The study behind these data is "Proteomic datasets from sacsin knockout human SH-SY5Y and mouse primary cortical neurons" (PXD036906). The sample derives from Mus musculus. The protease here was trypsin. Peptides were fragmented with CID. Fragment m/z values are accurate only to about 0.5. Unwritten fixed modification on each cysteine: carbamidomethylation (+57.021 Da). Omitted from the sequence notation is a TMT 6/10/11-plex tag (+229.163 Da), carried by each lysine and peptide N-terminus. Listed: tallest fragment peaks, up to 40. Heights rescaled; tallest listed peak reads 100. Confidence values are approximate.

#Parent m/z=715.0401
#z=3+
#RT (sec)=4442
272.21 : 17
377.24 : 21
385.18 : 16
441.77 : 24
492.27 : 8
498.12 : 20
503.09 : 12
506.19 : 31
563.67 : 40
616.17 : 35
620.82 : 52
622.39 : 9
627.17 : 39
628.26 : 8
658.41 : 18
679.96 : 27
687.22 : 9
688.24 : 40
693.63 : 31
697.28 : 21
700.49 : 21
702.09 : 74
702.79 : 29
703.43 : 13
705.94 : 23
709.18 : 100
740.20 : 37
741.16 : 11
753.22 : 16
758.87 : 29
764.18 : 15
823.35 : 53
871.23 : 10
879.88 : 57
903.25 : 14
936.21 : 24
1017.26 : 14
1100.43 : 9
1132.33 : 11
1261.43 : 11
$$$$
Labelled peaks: 272.21 y2+; 377.24 b4++; 385.18 y3+; 441.77 b5++; 498.12 y4+; 503.09 b2+; 506.19 b6++; 563.67 b7++; 616.17 b3+; 620.82 b8++; 622.39 y10-H2O++; 627.17 y5+; 628.26 y5+ iso1; 702.09 b9++; 709.18 parent-H2O+++; 740.20 y6+; 741.16 y6+ iso1; 753.22 b4+; 758.87 b10++; 764.18 y12++; 823.35 b11++; 871.23 b12-NH3++ or b12-H2O++; 879.88 b12++; 903.25 y7+; 936.21 b13++; 1017.26 y8+; 1132.33 y9+; 1261.43 y10+
Best hit: CLIHEEDNYIELIPR, firm
Formula: C92[13C]4H152N23[15N]O29S; Calculated monoisotopic mass: 2142.0982 Da; Share of listed intensity explained: 76%; Protein match: NACHT and WD repeat domain-containing protein 2 (Nwd2, Q6P5U7); Organism: Mus musculus; Stretches of unproven order: C1-L2, P14-R15